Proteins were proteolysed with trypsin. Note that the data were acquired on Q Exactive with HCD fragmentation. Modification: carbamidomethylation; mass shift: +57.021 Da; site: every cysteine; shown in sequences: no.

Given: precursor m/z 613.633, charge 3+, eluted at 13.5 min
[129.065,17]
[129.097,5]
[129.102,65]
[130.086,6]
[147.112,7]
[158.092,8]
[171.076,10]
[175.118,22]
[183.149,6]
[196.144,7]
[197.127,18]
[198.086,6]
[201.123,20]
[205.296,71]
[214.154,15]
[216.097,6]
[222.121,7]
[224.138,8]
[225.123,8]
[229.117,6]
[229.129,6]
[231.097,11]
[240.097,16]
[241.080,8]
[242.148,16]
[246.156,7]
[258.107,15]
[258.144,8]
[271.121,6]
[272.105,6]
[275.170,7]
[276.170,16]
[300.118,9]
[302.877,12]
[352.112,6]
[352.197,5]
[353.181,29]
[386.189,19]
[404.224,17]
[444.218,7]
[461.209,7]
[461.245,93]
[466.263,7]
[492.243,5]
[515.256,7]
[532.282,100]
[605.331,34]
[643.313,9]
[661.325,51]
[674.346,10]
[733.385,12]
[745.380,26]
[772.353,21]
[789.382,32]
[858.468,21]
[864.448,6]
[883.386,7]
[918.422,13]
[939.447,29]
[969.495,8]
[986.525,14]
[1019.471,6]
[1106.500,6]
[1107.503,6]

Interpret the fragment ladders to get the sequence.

Precursor record: m/z 613.633 | charge 3+ | neutral mass 1837.877 Da.

y ladder, starting at 19.018 for water plus a proton, read from the C-terminus:
y1 175.118: +156.100 = R
y2 246.156: +71.038 = A
y4 404.224: +158.068 = a gap (could be A + S, or G + T, in either order)
y5 461.245: +57.021 = G
y6 532.282: +71.037 = A
y7 661.325: +129.043 = E
y8 789.382: +128.057 = Q
y9 918.422: +129.040 = E
y10 1019.471: +101.049 = T
y11 1106.500: +87.029 = S
Last y ion to MH+: 732.38 = an unread stretch

b ions in order from the N-terminus, measured from a proton (1.007):
b2 276.170: +275.163 = a gap (could be F + K, in either order)
b4 492.243: +216.073 = a gap (could be D + T, or E + S, in either order)
b5 605.331: +113.088 = L/I
b6 733.385: +128.054 = Q

Combined: <275.163><216.073>LQSTEQEAG<158.068>AR. These steps give only the mass of each gap. Any L could be I.

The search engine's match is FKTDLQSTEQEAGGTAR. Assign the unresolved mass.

275.163 Da is FK, whose residues add up to 275.163.
216.073 Da is TD, whose residues add up to 216.075.
158.068 Da is GT, whose residues add up to 158.069.
The whole peptide comes to 1837.881 Da, against 1837.877 measured.

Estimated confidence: almost certain, 99%
Labelled peaks: [(129.065, "internal AG"), (158.092, "y_1-NH3"), (175.118, "y_1"), (198.086, "internal QS-H2O"), (201.123, "internal DL-CO"), (216.097, "internal QS"), (222.121, "y_5-H2O++"), (229.117, "internal DL"), (229.129, "y_2-NH3"), (231.097, "internal TE"), (240.097, "internal EQ-H2O"), (246.156, "y_2"), (258.107, "internal EQ"), (276.170, "b_2"), (386.189, "y_8-H2O++"), (404.224, "y_4"), (444.218, "y_5-NH3"), (461.245, "y_5"), (492.243, "b_4"), (515.256, "y_6-NH3"), (532.282, "y_6"), (605.331, "b_5"), (643.313, "y_7-H2O"), (661.325, "y_7"), (733.385, "b_6"), (772.353, "y_8-NH3"), (789.382, "y_8"), (918.422, "y_9"), (1019.471, "y_10"), (1106.500, "y_11"), (1107.503, "y_11 M+1")]
Likely also present: QLQLAQEAAQK (2+, m/z 614.34): y_1 147.112, b_2 242.148, y_2 275.170, y_6 674.346, y_7 745.380, y_8 858.468, y_9 986.525